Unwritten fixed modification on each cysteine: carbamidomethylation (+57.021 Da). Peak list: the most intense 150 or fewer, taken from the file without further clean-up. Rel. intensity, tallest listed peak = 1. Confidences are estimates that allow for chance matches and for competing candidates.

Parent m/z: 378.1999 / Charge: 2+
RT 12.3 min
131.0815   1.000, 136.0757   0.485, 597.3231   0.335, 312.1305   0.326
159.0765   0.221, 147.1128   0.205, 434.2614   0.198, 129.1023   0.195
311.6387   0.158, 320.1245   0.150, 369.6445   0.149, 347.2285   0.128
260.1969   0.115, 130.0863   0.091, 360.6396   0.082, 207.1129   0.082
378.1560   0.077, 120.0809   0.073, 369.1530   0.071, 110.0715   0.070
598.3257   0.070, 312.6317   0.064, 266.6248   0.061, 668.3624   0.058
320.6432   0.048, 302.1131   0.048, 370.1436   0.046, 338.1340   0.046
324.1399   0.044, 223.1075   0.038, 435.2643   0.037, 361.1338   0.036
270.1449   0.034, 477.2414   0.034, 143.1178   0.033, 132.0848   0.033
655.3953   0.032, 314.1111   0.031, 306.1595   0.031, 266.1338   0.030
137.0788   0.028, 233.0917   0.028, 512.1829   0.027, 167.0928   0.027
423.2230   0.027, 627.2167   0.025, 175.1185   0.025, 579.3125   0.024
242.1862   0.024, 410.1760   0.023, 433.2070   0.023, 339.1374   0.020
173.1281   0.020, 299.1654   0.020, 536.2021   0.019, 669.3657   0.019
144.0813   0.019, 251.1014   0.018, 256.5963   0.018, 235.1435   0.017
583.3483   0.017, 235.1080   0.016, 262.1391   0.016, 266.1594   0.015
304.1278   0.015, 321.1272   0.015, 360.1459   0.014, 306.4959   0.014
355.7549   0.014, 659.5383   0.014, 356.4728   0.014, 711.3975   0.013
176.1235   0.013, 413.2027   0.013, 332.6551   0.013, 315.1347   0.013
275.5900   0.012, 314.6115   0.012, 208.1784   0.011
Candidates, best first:
1. SAYSSLK (prob. 99%)
Elemental formula: C33H54N8O12 | Mass error: -1.2 ppm | Intensity explained: 64% | From protein: Venom factor isoform X1 (LOC106592053, A0ABM3DZ83) | Species: Salmo salar | Precursor neutral mass: 754.385 Da
What each peak is: {"129.1023": "y1-H2O", "130.0863": "y1-NH3", "131.0815": "a2", "132.0848": "a2+i", "136.0757": "Imm-Y", "137.0788": "Imm-Y+i", "147.1128": "y1", "159.0765": "b2", "207.1129": "int. AY-CO", "223.1075": "int. YS-CO", "233.0917": "int. YS-H2O", "235.1080": "int. AY", "242.1862": "y2-H2O", "251.1014": "int. YS", "260.1969": "y2", "299.1654": "y5²⁺", "304.1278": "b3-H2O", "320.1245": "int. YSS-H2O", "321.1272": "int. YSS-H2O+i", "338.1340": "int. YSS", "339.1374": "int. YSS+i", "347.2285": "y3", "434.2614": "y4", "435.2643": "y4+i", "579.3125": "y5-H2O", "597.3231": "y5", "598.3257": "y5+i", "668.3624": "y6", "669.3657": "y6+i"}

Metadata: Sample from Salmo salar. Conditions of this sample: material: blood serum. The proteins were cleaved with trypsin. Measured on Q Exactive (HCD).